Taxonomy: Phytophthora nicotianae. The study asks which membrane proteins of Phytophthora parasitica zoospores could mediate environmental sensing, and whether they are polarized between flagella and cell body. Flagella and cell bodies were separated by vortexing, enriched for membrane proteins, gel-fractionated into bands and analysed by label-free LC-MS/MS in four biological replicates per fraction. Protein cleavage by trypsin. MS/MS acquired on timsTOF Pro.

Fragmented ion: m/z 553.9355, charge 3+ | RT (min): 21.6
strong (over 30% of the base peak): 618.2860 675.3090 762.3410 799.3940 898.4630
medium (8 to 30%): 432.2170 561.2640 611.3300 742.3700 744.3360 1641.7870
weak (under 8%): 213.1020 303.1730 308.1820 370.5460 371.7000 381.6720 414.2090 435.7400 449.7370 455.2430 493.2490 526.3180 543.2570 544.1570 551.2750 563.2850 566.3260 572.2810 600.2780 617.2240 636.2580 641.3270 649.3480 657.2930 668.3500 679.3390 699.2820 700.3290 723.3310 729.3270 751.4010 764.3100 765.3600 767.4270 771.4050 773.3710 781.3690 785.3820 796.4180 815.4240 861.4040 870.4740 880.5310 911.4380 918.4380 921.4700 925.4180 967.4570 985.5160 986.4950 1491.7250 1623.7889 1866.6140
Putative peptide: GIHFVGMGVSGGEEGAR - confident
Molecular formula: C70H110N22O23S; Intensity explained: 78%; Bond coverage: 10 of 16; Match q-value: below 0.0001
Assigned peaks:
303.17	y3+
381.67	y8++
414.21	y4-H2O+
432.22	y4+
449.74	b9++
455.24	b4+
493.25	b10++
543.26	y5-H2O+
561.26	y5+
600.28	y6-H2O+
611.33	b6+
618.29	y6+
657.29	y7-H2O+
675.31	y7+
742.37	b7+
744.34	y8-H2O+
762.34	y8+
781.37	b8-H2O+
799.39	b8+
861.40	y9+
898.46	b9+
918.44	y10+